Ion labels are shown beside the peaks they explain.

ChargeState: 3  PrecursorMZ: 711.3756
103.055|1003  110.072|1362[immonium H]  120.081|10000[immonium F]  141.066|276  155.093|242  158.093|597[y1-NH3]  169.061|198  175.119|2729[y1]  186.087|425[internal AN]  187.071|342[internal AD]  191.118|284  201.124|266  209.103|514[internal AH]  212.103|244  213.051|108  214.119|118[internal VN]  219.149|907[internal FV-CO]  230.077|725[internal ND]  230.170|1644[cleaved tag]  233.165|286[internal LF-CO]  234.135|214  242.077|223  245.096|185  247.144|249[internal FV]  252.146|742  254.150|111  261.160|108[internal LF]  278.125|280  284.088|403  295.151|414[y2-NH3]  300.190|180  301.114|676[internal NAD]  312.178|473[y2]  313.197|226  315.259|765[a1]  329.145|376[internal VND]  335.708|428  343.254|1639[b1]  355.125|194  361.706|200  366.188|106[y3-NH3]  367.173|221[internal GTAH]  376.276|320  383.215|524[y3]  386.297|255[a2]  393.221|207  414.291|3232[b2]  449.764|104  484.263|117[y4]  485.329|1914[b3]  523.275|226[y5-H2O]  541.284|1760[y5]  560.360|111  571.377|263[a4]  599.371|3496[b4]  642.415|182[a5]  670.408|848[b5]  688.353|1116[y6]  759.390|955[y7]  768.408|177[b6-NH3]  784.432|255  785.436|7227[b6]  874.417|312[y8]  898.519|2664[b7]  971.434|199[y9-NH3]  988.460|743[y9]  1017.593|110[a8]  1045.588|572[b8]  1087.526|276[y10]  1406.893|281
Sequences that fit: {"[TMT6plex]-LAANADLFVNDAFGTAHR": "secure, 99%"}
PTMs: a TMT 6/10/11-plex tag on the N-terminus | Formula: C92[13C]4H147N26[15N]O28 | Calculated mass: 2131.1013 Da | Bonds covered: 17 of 17 | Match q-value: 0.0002 | Protein: Phosphoglycerate kinase (PGK_1, R1FZ52) | Species: Emiliania huxleyi | Observed mass: 2131.105 Da

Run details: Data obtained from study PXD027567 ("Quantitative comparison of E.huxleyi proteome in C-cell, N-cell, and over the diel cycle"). The material is from Emiliania huxleyi. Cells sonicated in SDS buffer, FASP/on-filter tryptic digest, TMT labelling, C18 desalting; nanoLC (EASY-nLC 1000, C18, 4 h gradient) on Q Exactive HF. Protease for the digest: trypsin. Fragment spectra were generated by HCD and measured on Q Exactive HF.